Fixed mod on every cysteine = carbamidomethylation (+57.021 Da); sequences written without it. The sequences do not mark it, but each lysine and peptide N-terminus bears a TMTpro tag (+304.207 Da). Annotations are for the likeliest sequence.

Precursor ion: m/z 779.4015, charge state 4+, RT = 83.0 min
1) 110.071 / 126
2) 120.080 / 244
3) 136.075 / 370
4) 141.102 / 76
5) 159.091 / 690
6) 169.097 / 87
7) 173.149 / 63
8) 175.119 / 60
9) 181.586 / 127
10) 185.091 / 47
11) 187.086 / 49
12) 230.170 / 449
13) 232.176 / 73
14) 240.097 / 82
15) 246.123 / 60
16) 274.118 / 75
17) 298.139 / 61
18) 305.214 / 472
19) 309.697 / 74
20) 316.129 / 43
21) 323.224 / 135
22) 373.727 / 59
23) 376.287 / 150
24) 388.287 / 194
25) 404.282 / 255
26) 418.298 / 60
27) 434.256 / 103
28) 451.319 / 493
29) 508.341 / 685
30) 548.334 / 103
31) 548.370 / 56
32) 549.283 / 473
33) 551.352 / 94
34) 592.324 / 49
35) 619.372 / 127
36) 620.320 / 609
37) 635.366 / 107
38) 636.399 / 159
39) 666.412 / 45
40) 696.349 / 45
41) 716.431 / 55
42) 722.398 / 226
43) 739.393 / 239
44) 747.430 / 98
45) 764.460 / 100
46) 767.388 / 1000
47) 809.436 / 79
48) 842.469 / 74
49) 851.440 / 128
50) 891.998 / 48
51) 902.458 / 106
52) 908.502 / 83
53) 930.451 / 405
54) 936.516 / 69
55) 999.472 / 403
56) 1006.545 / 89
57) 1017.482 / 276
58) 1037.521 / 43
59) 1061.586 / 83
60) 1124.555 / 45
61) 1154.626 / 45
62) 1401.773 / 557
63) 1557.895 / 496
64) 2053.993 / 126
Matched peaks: 451.319 [y1 +K]; 508.341 [y2 +G]; 636.399 [y3 +Q]; 764.460 [y4 +Q]; 1061.586 [y7 +PAE]; 891.998 [y11²⁺]; 434.256 [b1 +E]; 549.283 [b2 +D]; 620.320 [b3 +A]; 767.388 [b4 +F]; 930.451 [b5 +Y]; 1017.482 [b6 +S]; 2053.993 [b12]; 619.372 [y3-NH3]; 747.430 [y4-NH3]; 999.472 [b6-H2O]; 592.324 [a3]; 739.393 [a4]; 902.458 [a5]; 141.102 [int(PA-CO)]; 169.097 [int(PA)]; 246.123 [int(SW-CO)]; 274.118 [int(SW)]; 298.139 [int(PAE)]; 316.129 [int(WE)]; 548.334 [int(KD)]; 635.366 [int(SKD)]; 722.398 [int(SSKD)]; 120.080 [imm F]; 136.075 [imm Y]; 159.091 [imm W]; 305.214 [whole tag]
Candidates: {"EDAFYSWESSKDPAEQQGK": 0.99}
Mods: only the fixed ones
Molecular formula: C120[13C]21H211N27[15N]6O45
Error: +0.2 ppm
Explained intensity: 67%
Backbone bonds with an ion: 12 of 18
Protein's organism: Mus musculus

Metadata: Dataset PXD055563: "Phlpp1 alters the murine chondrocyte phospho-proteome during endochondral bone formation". The biological source of the sample is Mus musculus. Experimental condition: material: chondrocytes; extract: total protein (unenriched); fraction: 10. Proteolytic enzyme: trypsin. Instrument used: Orbitrap Fusion Lumos.